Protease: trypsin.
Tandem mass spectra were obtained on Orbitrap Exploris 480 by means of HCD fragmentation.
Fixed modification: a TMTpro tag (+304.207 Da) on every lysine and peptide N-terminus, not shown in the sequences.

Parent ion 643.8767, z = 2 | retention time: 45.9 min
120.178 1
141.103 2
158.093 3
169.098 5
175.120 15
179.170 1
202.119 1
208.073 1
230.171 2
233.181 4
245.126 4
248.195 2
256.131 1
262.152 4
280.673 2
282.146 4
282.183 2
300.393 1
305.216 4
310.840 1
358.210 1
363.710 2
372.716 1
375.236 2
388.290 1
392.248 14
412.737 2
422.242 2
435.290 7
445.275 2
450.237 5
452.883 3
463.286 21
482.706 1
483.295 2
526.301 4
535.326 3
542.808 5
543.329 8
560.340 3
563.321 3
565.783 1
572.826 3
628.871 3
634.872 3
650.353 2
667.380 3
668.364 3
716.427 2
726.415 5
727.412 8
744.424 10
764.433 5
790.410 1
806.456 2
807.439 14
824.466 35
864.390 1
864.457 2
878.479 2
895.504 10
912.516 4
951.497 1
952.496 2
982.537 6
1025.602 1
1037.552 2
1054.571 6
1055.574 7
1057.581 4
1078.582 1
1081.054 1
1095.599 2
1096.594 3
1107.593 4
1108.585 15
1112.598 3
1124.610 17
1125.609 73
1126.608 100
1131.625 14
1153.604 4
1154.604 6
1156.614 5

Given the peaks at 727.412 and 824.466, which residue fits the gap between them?
The separation is 97.054, consistent with proline (P) at residue mass 97.053.

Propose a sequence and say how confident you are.
1. SAPPSPALSR [confident, 99%]

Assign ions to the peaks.
y1-NH3 158.093
y1 175.120
y2-NH3 245.126
SPA internal 256.131
y2 262.152
PPS internal 282.146
PAL internal 282.183
cleaved tag 305.216
y3-NH3 358.210
y3 375.236
b1 392.248
y8++ 412.737
a2 435.290
b2-H2O 445.275
PPSPA internal 450.237
b2 463.286
y5-NH3 526.301
y5 543.329
b3 560.340
PPSPAL internal 563.321
prec-H2O++ 634.872
a5 716.427
b5-H2O 726.415
y7 727.412
b5 744.424
y8-H2O 806.456
y8-NH3 807.439
y8 824.466
y9-NH3 878.479
y9 895.504
b7 912.516
b8 1025.602

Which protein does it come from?
Regulating synaptic membrane exocytosis 2 (Rims2, D9HP81), residues 1117 to 1126.

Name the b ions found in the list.
b1, b2, b3, b5, b7 and b8.